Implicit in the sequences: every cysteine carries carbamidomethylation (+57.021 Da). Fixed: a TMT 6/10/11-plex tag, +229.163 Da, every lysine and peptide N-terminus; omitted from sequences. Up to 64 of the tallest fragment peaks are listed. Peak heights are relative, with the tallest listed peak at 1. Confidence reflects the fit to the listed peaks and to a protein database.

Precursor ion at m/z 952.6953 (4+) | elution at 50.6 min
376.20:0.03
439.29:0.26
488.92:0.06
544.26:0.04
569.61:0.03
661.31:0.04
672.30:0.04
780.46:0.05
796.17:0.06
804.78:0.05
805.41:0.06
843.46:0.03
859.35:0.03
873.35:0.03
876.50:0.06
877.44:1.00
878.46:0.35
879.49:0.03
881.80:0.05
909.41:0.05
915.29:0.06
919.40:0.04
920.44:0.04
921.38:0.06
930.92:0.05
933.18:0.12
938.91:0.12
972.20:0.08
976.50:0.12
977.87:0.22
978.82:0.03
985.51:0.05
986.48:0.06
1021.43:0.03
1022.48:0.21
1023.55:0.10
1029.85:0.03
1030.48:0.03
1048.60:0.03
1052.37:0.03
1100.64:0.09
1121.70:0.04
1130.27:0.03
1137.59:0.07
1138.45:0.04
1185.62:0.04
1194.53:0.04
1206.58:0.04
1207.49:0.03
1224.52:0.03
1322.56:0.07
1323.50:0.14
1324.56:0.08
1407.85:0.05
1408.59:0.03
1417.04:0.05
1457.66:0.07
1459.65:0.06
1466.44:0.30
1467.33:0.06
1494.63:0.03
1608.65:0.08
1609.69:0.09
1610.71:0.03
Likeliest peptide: NAEQN[Ammonia-loss]GPVDGQGDNPGPQAAEQGTDTAVPSDSDK
How sure: very weak, 25%
Observed mass: 3806.752 Da
Fragment assignments: 376.20 y1 | 780.46 y5 | 877.44 y6 | 439.29 y6 2+ | 976.50 y7 | 488.92 y7 2+ | 1100.64 y20 2+ | 544.26 b3 | 672.30 b4 | 1022.48 b8 | 1137.59 b9 | 1194.53 b10 | 1322.56 b11 | 1494.63 b13 | 1608.65 b14 | 1466.44 b28 2+ | 859.35 y6-H2O | 921.38 b17-H2O 2+ | 985.51 b18-H2O 2+ | 878.46 y6 13C | 1138.45 b9 13C | 1609.69 b14 13C

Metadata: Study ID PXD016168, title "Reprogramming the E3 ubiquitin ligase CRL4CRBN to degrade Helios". The sample under study is from Homo sapiens. Urea lysis, reduction/alkylation, methanol/chloroform precipitation, LysC/trypsin digestion, TMT 11-plex labelling, high-pH reversed-phase fractionation into 24 pooled fractions; nanoLC 190 min gradient on Orbitrap Fusion Lumos. Experimental condition: run type: fraction series; strain: Jurkat; material: cells; health: T-cell acute lymphoblastic leukemia cell line; time: 4 hours; tmt channels: vehicle (DMSO) x3, ALV1 1 µM, ALV2 1 µM; fraction: 1. Cleaved with trypsin. How were the spectra acquired? On Orbitrap Fusion Lumos, using CID. Fragment m/z values are accurate only to about 0.5.